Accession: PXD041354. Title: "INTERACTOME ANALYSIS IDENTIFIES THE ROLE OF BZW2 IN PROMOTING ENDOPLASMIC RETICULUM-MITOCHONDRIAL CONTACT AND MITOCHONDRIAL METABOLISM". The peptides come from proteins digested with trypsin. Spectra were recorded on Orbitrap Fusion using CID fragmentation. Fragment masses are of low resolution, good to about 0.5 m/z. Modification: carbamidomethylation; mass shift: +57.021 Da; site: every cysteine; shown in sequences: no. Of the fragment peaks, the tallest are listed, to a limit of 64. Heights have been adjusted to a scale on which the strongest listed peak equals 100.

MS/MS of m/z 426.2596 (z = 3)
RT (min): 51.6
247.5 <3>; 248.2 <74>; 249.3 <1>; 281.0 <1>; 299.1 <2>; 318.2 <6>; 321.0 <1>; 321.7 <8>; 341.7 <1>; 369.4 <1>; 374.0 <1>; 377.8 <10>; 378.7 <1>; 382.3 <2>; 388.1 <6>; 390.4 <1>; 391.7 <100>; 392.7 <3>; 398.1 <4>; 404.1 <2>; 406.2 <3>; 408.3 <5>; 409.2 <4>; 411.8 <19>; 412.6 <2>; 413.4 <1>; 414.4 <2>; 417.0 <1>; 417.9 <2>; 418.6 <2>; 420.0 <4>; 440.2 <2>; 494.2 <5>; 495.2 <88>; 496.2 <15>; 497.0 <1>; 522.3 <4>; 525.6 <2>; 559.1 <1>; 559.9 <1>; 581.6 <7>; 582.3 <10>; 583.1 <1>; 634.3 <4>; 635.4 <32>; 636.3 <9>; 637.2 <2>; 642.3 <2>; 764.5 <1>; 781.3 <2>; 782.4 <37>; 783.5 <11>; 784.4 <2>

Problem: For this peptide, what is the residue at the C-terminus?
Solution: Arginine, symbol R.

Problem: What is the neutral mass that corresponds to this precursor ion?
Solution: Result 1275.757 Da; calc: (m/z − 1.00728) × 3.

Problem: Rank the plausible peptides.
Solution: R(+10.01)LLELFPVNR(+10.01) - secure

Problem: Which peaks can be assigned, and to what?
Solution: 248.2 (y4²⁺); 318.2 (b5²⁺); 321.7 (y5²⁺); 391.7 (b6²⁺); 398.1 (y3); 494.2 (a4); 495.2 (y4); 496.2 (y4 M+1); 522.3 (b4); 635.4 (b5); 636.3 (b5 M+1); 642.3 (y5); 782.4 (b6); 783.5 (b6 M+1)

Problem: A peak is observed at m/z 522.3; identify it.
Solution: The ion b4 gives the peak at m/z 522.3; it corresponds to the first 4 residues (RLLE), charge 1+.

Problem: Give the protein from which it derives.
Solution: eIF5-mimic protein 1 (BZW2, Q9Y6E2), residues 215 to 224.

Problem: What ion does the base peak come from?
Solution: mz=391.7; ion=b6²⁺; description=the first 6 residues (RLLELF), charge 2+